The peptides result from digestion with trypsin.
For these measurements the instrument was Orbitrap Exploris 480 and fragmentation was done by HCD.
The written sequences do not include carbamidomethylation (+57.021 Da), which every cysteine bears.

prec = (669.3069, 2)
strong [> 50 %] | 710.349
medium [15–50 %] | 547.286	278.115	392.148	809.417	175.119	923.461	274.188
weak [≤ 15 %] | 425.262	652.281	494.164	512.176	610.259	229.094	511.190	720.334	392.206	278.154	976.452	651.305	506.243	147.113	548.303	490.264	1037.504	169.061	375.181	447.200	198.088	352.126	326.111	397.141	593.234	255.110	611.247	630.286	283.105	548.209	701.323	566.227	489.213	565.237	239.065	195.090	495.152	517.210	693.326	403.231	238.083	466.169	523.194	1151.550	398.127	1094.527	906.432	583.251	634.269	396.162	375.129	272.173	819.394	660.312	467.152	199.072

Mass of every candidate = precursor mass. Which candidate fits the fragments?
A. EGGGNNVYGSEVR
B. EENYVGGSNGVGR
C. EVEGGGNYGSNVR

A
Ion matches (b and y): 11 for A, 1 for B and 2 for C.

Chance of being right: 0.99
Assigned peaks: b2-18 169.061, y1 175.119, internal NN 229.094, y2 274.188, b4-18 283.105, y3 403.231, y4 490.264, b6-18 511.190, b6-17 512.176, y5 547.286, b7-18 610.259, b7-17 611.247, y6-17 693.326, y6 710.349, y7 809.417, y8-17 906.432, y8 923.461, y9 1037.504, y10 1094.527, y11 1151.550